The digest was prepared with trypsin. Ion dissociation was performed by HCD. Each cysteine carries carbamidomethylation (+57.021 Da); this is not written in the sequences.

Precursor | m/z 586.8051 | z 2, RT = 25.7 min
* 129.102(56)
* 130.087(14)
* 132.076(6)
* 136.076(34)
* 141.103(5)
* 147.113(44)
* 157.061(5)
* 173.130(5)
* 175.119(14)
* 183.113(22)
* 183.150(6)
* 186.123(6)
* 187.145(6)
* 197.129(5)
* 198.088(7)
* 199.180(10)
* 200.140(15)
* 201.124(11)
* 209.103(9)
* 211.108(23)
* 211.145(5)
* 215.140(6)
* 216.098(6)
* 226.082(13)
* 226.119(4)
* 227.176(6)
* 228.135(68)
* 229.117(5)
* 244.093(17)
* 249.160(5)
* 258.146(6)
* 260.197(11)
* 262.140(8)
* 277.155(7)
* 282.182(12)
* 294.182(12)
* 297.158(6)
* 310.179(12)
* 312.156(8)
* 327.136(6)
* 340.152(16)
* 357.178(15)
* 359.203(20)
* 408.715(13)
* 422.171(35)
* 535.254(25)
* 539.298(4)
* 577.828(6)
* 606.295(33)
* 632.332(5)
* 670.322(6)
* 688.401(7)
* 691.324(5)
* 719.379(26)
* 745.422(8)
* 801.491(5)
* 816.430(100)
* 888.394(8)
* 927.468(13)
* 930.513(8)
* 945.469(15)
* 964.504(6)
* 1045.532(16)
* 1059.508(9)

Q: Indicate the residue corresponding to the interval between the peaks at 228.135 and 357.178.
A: Measured gap 129.043 versus residue mass 129.043: a match to glutamate (E).

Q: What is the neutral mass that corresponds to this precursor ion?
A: (m/z − 1.00728) × 2 = 1171.596 Da.

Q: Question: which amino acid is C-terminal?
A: K = lysine.

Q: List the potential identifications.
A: LNEPLALCDK [0.99]

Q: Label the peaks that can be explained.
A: y7 at 816.430 | b2 at 228.135 | y1-H2O at 129.102 | y1 at 147.113 | y3 at 422.171 | y5 at 606.295 | y6 at 719.379 | y4 at 535.254 | b2-NH3 at 211.108 | internal-NE at 244.093 | b3-NH3 at 340.152 | y8 at 945.469 | b3 at 357.178 | a2 at 200.140 | y1-NH3 at 130.087 | y8-H2O at 927.468 | y7^2 at 408.715 | internal-NE-H2O at 226.082 | internal-PLA at 282.182 | y9 at 1059.508 | y2 at 262.140 | internal-NE-CO at 216.098 | internal-PLALCD at 670.322 | internal-PL-CO at 183.150 | internal-PL at 211.145

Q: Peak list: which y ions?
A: y1, y2, y3, y4, y5, y6, y7, y8 and y9.

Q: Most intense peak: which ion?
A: Identity of m/z 816.430: y7 - the last 7 residues (PLALCDK), charge 1+.